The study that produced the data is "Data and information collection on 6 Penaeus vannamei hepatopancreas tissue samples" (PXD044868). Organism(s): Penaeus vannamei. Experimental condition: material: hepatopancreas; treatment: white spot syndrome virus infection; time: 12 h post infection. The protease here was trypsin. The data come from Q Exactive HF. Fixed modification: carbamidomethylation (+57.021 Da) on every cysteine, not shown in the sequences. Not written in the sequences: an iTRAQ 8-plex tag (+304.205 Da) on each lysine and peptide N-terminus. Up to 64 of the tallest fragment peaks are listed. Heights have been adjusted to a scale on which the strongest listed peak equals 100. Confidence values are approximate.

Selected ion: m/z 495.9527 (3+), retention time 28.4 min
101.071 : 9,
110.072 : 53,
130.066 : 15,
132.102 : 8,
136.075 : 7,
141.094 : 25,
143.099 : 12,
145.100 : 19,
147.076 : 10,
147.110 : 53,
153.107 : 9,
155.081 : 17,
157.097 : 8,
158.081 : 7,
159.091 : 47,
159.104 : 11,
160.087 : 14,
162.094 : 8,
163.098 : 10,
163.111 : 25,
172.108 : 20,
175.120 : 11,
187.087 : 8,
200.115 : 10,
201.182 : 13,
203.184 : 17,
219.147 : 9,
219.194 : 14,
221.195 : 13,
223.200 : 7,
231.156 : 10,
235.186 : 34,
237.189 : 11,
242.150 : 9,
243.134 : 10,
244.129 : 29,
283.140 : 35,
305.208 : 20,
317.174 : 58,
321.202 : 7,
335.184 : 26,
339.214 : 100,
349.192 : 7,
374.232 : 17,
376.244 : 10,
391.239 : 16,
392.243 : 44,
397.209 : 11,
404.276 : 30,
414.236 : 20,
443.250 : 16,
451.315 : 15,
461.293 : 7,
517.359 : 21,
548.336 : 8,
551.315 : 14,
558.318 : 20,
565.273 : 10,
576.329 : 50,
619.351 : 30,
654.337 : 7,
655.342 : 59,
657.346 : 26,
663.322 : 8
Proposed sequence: no confident match